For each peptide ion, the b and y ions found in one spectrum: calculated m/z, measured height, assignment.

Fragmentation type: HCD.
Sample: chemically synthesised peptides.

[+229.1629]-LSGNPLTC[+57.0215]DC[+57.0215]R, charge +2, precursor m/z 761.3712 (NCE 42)
175.119 180 y1
335.150 999 y2
343.254 190 b1
430.286 100 b2
450.177 30 y3
487.308 100 b3
601.351 440 b4
610.207 20 y4
698.403 50 b5
711.255 30 y5
811.488 30 b6
824.339 10 y6
921.392 60 y7
1092.456 10 y9
1179.488 30 y10

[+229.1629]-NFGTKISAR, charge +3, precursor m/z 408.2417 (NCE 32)
175.119 240 y1
223.640 40 y4 2+
246.156 40 y2
287.687 110 y5 2+
333.188 679 y3
338.211 30 y6 2+
344.213 210 b1
366.722 20 y7 2+
389.226 40 b5 2+
445.768 130 b6 2+
446.272 999 y4
491.282 160 b2
548.303 350 b3
574.367 200 y5
649.351 440 b4
675.415 60 y6
732.436 30 y7
777.446 80 b5

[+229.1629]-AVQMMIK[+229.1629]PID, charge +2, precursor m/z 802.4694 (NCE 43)
247.129 30 y2
301.207 999 b1
344.182 90 y3
400.276 599 b2
528.334 799 b3
630.882 320 b7 2+
659.375 729 b4
679.409 20 b8 2+
701.440 250 y4
735.951 20 b9 2+
790.415 699 b5
814.524 50 y5
903.499 270 b6
945.564 30 y6
1076.604 40 y7
1204.663 10 y8

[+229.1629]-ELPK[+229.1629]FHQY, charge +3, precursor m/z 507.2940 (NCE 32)
182.081 40 y1
310.140 60 y2
359.213 50 b1
447.199 40 y3
463.807 460 b4 2+
472.297 90 b2
524.792 20 y6 2+
537.342 999 b5 2+
581.335 10 y7 2+
594.267 10 y4
605.871 929 b6 2+
669.900 20 b7 2+

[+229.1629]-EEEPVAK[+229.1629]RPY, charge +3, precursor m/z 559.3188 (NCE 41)
182.081 10 y1
279.134 250 y2
359.213 210 b1
396.750 20 y4 2+
432.269 30 y5 2+
435.235 40 y3
481.803 20 y6 2+
488.255 450 b2
530.329 559 y7 2+
594.851 110 y8 2+
617.298 999 b3
621.361 170 b7 2+
659.372 120 y9 2+
714.351 70 b4
792.493 10 y4
813.419 100 b5
863.530 40 y5
884.456 70 b6
962.598 20 y6
1059.651 110 y7
1188.694 20 y8
1317.736 20 y9

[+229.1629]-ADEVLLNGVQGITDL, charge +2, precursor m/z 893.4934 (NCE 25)
348.177 316 y3
518.282 131 y5
545.277 79 b3
644.345 289 b4
646.341 316 y6
757.429 684 b5
870.513 605 b6
916.473 105 y9
984.556 447 b7
1041.578 237 b8
1140.646 999 b9
1268.705 578 b10
1325.726 210 b11
1438.810 263 b12

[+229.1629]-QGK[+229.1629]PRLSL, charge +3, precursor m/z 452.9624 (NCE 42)
132.102 150 y1
219.134 170 y2
358.229 180 b1
386.758 999 b3 2+
435.284 70 b4 2+
471.819 10 y6 2+
500.329 90 y7 2+
513.335 30 b5 2+
585.372 110 y5
999.651 20 y7

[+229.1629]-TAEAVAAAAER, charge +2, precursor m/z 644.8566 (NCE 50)
175.119 999 y1
304.162 80 y2
331.218 280 b1
375.199 60 y3
402.255 180 b2
446.236 60 y4
517.273 60 y5
531.298 430 b3
588.310 50 y6
602.335 639 b4
687.378 30 y7
701.403 310 b5
758.416 60 y8
772.440 160 b6
843.477 40 b7
887.458 10 y9
958.495 20 y10

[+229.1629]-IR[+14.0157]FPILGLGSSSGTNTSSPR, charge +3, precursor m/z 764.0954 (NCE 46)
175.119 799 y1
257.189 599 b2 2+
272.172 999 y2
330.723 180 b3 2+
343.254 849 b1
359.204 370 y3
379.250 669 b4 2+
435.792 639 b5 2+
446.236 450 y4
492.334 450 b6 2+
513.371 370 b2
520.845 480 b7 2+
547.283 440 y5
577.387 210 b8 2+
605.897 210 b9 2+
661.326 200 y6
762.374 160 y7
819.396 380 y8
870.576 400 b5
906.428 300 y9
993.460 210 y10
1040.682 350 b7
1137.513 370 y12
1307.619 140 y14

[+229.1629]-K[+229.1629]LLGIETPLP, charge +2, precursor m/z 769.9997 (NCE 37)
116.071 170 y1
229.155 70 y2
326.207 60 y3
427.255 10 y4
492.355 260 b5 2+
556.876 829 b6 2+
587.428 130 b1
607.400 999 b7 2+
655.926 190 b8 2+
700.512 90 b2
712.468 100 b9 2+
813.596 90 b3
870.618 150 b4
983.702 120 b5
1112.744 210 b6
1213.792 170 b7
1423.929 10 b9

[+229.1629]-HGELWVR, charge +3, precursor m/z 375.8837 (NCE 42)
175.119 529 y1
184.118 999 b1 2+
212.629 80 b2 2+
274.187 240 y2
277.150 40 b3 2+
367.229 190 b1
424.251 160 b2
460.267 160 y3
553.293 110 b3
573.351 40 y4

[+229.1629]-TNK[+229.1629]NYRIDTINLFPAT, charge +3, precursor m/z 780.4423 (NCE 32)
120.066 20 y1
191.103 60 y2
288.155 999 y3
435.224 90 y4
618.367 20 b6 2+
732.422 170 b8 2+
782.946 30 b9 2+
839.488 50 b10 2+
896.510 749 b11 2+
953.052 739 b12 2+
1026.586 719 b13 2+